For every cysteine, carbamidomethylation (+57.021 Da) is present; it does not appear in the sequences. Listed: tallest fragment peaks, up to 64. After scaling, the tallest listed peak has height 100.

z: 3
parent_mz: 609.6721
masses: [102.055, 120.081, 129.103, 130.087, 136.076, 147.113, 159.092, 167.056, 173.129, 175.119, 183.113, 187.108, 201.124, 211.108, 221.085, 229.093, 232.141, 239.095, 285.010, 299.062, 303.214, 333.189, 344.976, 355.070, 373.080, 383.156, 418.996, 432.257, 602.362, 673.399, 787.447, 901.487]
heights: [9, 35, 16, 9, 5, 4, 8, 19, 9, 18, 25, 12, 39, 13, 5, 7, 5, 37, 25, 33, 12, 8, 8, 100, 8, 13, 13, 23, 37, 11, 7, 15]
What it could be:
1) EVGDVSILINNAGIVTGR: 90%
Formula: C78H135N23O27
Calculated monoisotopic mass: 1825.9898 Da
Mass error: +2.6 ppm
Matched intensity: 34%
Bonds covered: 8 of 17
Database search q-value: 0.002
Source protein: Short chain dehydrogenase/reductase family 16C, member 5 (Sdr16c5, D3ZS85)
Species: Rattus norvegicus
Neutral mass: 1825.994 Da
Peaks accounted for: 102.055: a1; 175.119: y1; 201.124: a2; 211.108: b2-H2O; 232.141: y2; 333.189: y3; 383.156: b4-H2O; 432.257: y4; 602.362: y6; 673.399: y7; 787.447: y8; 901.487: y9

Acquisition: The specimen is from Rattus norvegicus. Sample conditions: method: nanoLC-MS/MS, data-dependent acquisition, label-free. Proteins were cut into peptides with trypsin.